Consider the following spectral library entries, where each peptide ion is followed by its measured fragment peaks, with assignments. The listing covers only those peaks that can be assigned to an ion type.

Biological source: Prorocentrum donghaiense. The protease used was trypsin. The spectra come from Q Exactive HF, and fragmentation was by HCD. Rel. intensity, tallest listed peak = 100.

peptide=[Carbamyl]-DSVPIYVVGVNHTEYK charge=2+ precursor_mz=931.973
374.207	100% (int. PIY)
246.071	76% (b2)
327.129	69% (b3-18)
947.458	62% (y8)
1046.525	55% (y9)
129.102	53% (y1-18)
345.140	52% (b3)
1518.792	48% (y13)
228.061	44% (b2-18)
1308.652	36% (y11)
147.113	33% (y1)
1145.590	30% (y10)
310.177	23% (y2)
414.198	23% (a4)
791.371	22% (y6)
130.086	18% (y1-17)
136.075	17% (imm Y)
442.191	16% (b4)
677.318	15% (y5)
317.144	15% (a3)
890.433	14% (y7)
572.339	12% (int. PIYVV)
102.055	12% (imm E)
159.040	11% (b1)
540.264	11% (y4)
1029.506	5% (y9-17)
1291.639	5% (y11-17)
Confidence: strong

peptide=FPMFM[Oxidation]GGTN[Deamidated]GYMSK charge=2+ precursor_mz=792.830
129.102	100% (y1-18)
120.081	90% (imm F)
234.145	89% (y2)
245.128	82% (b2)
217.134	79% (a2)
104.053	78% (imm M)
376.168	70% (b3)
915.377	57% (y9)
147.112	57% (y1)
136.075	55% (imm Y)
585.271	48% (y5)
998.417	41% (y10-64)
1145.485	37% (y11-64)
365.187	32% (y3)
130.086	27% (y1-17)
1276.529	26% (y12-64)
700.295	16% (y6)
216.133	15% (y2-18)
1062.410	13% (y10)
495.240	12% (a4)
1209.488	11% (y11)
523.227	11% (b4)
858.357	11% (y8)
101.107	9% (imm K)
358.158	8% (b3-18)
1340.542	8% (y12)
528.247	8% (y4)
Confidence: very strong